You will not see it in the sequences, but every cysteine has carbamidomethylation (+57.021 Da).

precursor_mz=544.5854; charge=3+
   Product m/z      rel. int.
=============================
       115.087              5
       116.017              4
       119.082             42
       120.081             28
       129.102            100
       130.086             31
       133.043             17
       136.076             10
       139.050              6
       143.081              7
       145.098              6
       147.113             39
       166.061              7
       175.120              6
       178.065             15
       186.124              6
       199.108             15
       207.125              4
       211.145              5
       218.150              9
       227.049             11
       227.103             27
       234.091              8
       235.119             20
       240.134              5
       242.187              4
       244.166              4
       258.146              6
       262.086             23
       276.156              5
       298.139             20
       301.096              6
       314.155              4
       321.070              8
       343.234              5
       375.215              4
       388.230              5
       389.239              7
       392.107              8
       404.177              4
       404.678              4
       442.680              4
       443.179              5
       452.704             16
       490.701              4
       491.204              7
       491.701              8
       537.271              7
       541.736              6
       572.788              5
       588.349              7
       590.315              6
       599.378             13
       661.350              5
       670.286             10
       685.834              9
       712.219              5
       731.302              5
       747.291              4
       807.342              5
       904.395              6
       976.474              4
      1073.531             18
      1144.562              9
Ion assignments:
ion	m/z
y1 +K	147.113
y3 +PV	343.234
y8	976.474
y9 +P	1073.531
y9++	537.271
y10 +A	1144.562
y10++	572.788
y12++ +PE	685.834
b2 +TC	262.086
y1-H2O	129.102
y1-NH3	130.086
a2	234.091
internal PEA	298.139
internal PTDE	443.179
internal PTDECK	731.302
imm(C(cam))	133.043
First choice: TCPEAPTDECKPVK
Assignment confidence: 90%
Molecular formula: C67H110N18O25S2; Monoisotopic mass: 1630.7331 Da; Share of listed intensity explained: 42%; Bond coverage: 6 of 13; Protein: Serotransferrin (TF, P02787); Organism: Homo sapiens; Observed mass: 1630.734 Da; Order taken from the database: T1-C2, P3-E4, T7-K11, P12-V13

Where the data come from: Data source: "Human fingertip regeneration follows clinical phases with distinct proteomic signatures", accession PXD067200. Organism(s): Homo sapiens. Conditions of this sample: material: wound fluid; clinical group: fingertip amputation wound; treatment: silicone finger cap. The proteins had been digested by trypsin. The data come from Q Exactive HF.